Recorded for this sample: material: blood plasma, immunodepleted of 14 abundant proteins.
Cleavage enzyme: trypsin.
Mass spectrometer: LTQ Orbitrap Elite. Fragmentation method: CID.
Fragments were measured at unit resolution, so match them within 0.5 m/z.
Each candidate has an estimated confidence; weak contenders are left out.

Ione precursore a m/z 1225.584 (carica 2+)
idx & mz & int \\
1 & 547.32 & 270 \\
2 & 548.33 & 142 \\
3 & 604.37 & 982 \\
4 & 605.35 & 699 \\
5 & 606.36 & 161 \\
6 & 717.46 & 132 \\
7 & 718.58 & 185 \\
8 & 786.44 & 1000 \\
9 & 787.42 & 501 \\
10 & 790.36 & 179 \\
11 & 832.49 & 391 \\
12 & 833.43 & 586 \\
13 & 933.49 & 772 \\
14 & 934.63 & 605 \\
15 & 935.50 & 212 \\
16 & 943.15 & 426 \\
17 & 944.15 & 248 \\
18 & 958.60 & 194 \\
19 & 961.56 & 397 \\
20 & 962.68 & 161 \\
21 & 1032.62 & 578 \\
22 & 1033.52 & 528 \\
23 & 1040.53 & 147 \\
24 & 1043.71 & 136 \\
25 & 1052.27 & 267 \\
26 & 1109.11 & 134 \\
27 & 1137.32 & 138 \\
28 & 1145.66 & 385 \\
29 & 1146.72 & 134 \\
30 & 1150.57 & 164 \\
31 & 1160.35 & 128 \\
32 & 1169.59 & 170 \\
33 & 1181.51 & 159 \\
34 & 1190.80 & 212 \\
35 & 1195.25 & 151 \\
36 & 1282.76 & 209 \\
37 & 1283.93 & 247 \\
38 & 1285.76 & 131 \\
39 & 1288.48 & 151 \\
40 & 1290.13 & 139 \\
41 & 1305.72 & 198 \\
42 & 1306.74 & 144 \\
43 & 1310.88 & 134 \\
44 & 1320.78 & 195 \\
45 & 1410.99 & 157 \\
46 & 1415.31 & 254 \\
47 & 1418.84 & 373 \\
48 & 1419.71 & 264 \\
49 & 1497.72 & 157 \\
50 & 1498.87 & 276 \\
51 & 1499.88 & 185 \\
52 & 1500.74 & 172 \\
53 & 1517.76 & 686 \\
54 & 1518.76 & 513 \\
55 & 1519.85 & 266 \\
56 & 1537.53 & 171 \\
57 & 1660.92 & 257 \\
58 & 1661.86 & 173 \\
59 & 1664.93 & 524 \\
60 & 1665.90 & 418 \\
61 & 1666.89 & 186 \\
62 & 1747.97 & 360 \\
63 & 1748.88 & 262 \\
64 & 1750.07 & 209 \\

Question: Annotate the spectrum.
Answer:
786.44: y6
787.42: y6 isotope
790.36: b7
933.49: y7
943.15: y15^2+
1032.62: y8
1040.53: b9
1052.27: y17^2+
1145.66: y9
1146.72: y9 isotope
1150.57: b10-H2O
1282.76: y10
1305.72: b11
1306.74: b11 isotope
1418.84: b12
1419.71: b12 isotope
1497.72: y12
1517.76: b13
1518.76: b13 isotope
1660.92: y13
1661.86: y13 isotope
1664.93: b14
1665.90: b14 isotope
1747.97: y14
1748.88: y14 isotope

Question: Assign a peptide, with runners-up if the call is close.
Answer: AYISMHSYSQHIVFPYSYTR (confident, 99%)

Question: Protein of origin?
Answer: Carboxypeptidase B2 (CPB2, Q96IY4), residues 305 to 324.

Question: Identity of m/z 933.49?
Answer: The identity of the m/z 933.49 peak is y7: the last 7 residues (FPYSYTR), charge 1+.